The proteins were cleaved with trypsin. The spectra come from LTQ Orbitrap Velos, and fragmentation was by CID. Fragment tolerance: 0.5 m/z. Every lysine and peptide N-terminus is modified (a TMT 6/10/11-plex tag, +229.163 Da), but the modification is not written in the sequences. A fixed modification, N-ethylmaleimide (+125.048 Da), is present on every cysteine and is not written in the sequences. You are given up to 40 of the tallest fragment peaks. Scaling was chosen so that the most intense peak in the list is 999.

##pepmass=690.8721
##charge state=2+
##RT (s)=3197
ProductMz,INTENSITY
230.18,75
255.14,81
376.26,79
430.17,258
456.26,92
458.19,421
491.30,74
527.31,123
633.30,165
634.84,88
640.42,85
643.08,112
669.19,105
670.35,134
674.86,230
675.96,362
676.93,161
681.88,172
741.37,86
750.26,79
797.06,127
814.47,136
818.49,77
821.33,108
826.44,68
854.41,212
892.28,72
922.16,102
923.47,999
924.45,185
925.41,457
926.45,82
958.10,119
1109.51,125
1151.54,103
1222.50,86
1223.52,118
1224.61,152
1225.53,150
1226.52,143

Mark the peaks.
255.14: y2-NH3 or y5-H2O++; 430.17: a1; 456.26: y4; 458.19: b1; 527.31: y5; 640.42: y6; 681.88: precursor-H2O++; 741.37: b3; 854.41: b4; 923.47: y8; 924.45: y8 isotope; 925.41: b5; 926.45: b5 isotope; 1109.51: b7

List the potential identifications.
CPWLAPSPR, secure, 99%

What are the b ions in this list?
b1, b3, b4, b5 and b7.

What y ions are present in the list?
y4, y5, y6 and y8.

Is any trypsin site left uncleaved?
No.